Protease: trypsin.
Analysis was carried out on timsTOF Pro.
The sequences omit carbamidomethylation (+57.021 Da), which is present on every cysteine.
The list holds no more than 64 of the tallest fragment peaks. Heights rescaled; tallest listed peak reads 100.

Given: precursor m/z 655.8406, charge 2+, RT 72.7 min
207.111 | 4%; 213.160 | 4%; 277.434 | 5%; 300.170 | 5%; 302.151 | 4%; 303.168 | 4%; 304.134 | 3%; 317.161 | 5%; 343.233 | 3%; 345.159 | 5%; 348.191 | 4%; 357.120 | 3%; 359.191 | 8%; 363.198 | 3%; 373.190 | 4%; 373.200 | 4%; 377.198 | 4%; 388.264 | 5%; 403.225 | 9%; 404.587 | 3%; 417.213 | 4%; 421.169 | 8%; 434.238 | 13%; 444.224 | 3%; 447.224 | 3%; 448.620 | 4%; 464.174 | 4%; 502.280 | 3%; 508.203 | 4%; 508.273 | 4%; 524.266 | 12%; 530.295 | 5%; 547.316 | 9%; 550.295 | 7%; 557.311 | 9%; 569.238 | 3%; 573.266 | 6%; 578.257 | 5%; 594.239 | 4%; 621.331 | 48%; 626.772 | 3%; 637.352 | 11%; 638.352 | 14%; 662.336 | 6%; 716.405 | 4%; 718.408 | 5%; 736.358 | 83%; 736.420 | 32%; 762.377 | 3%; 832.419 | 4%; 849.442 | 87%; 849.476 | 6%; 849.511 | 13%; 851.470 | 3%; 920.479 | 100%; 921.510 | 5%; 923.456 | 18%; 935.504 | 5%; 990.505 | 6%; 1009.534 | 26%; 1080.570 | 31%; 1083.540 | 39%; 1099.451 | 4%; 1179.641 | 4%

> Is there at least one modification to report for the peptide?
No modification to report.

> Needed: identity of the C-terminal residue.
Arginine [R].

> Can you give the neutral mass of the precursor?
(m/z − 1.00728) × 2 = 1309.667 Da.

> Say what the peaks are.
348.191 = internal-LYA | 403.225 = y3 | 444.224 = b5-18 | 447.224 = internal-IDAF | 550.295 = y4 | 621.331 = y5 | 736.358 = y6 | 832.419 = y7-17 | 849.442 = y7 | 920.479 = y8 | 1083.540 = y9

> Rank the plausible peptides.
GGLYAIDAFEVR (confident, 99%)

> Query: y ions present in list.
y3, y4, y5, y6, y7, y8 and y9.

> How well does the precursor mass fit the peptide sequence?
The deviation from the calculated m/z of 655.8406 is 0.0 ppm.